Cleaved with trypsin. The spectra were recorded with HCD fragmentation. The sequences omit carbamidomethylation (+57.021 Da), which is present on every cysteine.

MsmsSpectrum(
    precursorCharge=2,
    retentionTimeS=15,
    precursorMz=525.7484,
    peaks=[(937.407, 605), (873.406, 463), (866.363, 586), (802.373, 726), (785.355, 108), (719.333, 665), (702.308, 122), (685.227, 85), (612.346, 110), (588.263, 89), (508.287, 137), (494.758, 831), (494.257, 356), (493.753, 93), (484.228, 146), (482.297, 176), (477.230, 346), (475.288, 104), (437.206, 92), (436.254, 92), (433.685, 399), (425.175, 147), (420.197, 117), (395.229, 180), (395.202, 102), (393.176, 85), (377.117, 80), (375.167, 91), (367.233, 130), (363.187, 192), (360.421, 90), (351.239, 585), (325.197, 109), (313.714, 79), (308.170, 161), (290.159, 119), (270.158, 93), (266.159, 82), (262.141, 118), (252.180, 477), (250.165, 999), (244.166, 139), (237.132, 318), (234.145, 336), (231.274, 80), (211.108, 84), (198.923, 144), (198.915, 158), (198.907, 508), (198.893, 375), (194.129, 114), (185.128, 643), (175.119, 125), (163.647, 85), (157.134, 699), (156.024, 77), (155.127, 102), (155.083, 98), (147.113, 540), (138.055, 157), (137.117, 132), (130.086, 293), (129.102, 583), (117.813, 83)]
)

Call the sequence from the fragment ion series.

With a charge of 2+, the precursor at m/z 525.7484 amounts to 1049.482 Da as a neutral molecule.

Series: y; read from: C-terminus; start: water plus a proton (19.018):
y1 147.113: +128.095 = K
y2 262.141: +115.028 = D
y3 363.187: +101.046 = T
y4 477.230: +114.043 = N
y6 719.333: +242.103 = a gap that could be N + Q
y7 866.363: +147.030 = M(+15.99)
y8 937.407: +71.044 = A
Mass difference, last y ion to MH+: 113.08 = L/I

That gives LAM[Oxidation][gap 242.103]NTDK; these steps do not settle the rest. L is written for L/I.

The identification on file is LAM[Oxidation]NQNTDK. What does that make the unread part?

NQ accounts for the 242.103 gap (calc. 242.102).
The whole peptide comes to 1049.481 Da, against 1049.482 measured.

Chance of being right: 0.99
Matched peaks:
mz,ion
129.102,y(1)-H2O
130.086,y(1)-NH3
147.113,y(1)
157.134,a(2)
185.128,b(2)
262.141,y(2)
363.187,y(3)
425.175,y(7)-NH3++
433.685,y(7)++
477.230,y(4)
588.263,y(5)-NH3
702.308,y(6)-NH3
719.333,y(6)
802.373,y(7)-CH4SO
866.363,y(7)
873.406,y(8)-CH4SO
937.407,y(8)